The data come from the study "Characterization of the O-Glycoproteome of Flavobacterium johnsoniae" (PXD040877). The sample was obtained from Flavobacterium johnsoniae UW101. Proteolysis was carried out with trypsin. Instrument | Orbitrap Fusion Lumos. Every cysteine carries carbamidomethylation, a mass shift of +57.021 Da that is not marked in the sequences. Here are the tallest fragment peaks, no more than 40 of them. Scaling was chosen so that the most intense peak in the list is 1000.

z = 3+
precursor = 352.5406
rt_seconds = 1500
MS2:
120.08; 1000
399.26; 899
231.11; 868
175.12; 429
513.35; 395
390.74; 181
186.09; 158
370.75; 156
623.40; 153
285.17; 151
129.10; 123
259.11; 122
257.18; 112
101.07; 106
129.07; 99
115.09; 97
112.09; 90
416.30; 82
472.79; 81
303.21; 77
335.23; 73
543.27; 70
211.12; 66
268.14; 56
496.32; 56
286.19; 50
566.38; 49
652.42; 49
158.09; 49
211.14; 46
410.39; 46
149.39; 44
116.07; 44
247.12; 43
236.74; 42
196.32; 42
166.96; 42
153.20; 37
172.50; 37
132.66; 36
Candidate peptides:
* (pyro)-QFGARPLKR (0.99)
PTMs: cyclisation to pyroglutamate on the N-terminus
Theoretical neutral mass: 1054.6036 Da
Error: -3.4 ppm
Share of listed intensity explained: 82%
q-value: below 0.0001
Precursor neutral mass: 1054.600 Da
Interpreted peaks: {"y(1)": 175.12, "y(2)": 303.21, "y(3)": 416.30, "y(4)": 513.35, "y(4)^2": 257.18, "y(5)^2": 335.23, "y(6)^2": 370.75, "y(7)^2": 399.26, "y(8)^2": 472.79, "b(2)": 259.11, "b(5)": 543.27, "y(1)-17": 158.09, "y(2)-17": 286.19, "y(4)-17": 496.32, "y(5)-17": 652.42, "y(7)-17^2": 390.74, "a(2)": 231.11, "internal-GA": 129.07, "internal-PL": 211.14, "internal-GAR": 285.17, "imm. Q": 101.07, "imm. R-17": 112.09, "imm. F": 120.08}